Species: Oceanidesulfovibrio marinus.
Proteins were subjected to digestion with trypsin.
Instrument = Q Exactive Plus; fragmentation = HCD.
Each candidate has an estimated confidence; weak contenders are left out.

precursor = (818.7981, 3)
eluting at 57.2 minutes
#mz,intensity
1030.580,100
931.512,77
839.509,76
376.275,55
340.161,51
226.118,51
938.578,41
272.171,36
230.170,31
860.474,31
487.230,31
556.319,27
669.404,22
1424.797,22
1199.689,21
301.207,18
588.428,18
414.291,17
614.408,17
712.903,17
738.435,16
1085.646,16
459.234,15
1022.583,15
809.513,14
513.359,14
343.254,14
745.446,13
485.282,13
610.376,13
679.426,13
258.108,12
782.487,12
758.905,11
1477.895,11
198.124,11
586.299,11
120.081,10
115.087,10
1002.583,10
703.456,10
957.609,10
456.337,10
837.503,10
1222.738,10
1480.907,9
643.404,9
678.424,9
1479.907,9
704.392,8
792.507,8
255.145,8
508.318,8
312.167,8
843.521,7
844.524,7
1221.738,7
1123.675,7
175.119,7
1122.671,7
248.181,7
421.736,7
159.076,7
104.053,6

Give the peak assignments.
- 175.119: y1 +R
- 272.171: y2 +P
- 485.282: y4 +NV
- 556.319: y5 +A
- 669.404: y6 +L
- 782.487: y7 +L
- 839.509: y8 +G
- 938.578: y9 +V
- 1085.646: y10 +F
- 1199.689: y11 +N
- 1424.797: y13 +PQ
- 712.903: y13++
- 343.254: b1 +[+229.1629]-L
- 456.337: b2 +L
- 513.359: b3 +G
- 614.408: b4 +T
- 745.446: b5 +M
- 860.474: b6 +N[+0.9840]
- 931.512: b7 +A
- 1030.580: b8 +V
- 255.145: y2-NH3
- 704.392: y13-NH3++
- 1002.583: a8
- 159.076: int. GT
- 198.124: int. PQ-CO
- 226.118: int. PQ
- 340.161: int. PQN
- 487.230: int. PQNF
- 586.299: int. PQNFV
- 104.053: imm M
- 120.081: imm F
- 230.170: cleaved tag

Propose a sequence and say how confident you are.
1. [+229.1629]-LLGTMN[+0.9840]AVPQNFVGLLANVPR (confident)

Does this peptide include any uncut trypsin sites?
Missed cleavages: none.

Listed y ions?
y1, y2, y4, y5, y6, y7, y8, y9, y10, y11 and y13.

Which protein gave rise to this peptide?
Large ribosomal subunit protein uL10 (rplJ, A0ABX6NLF8), residues 137 to 157.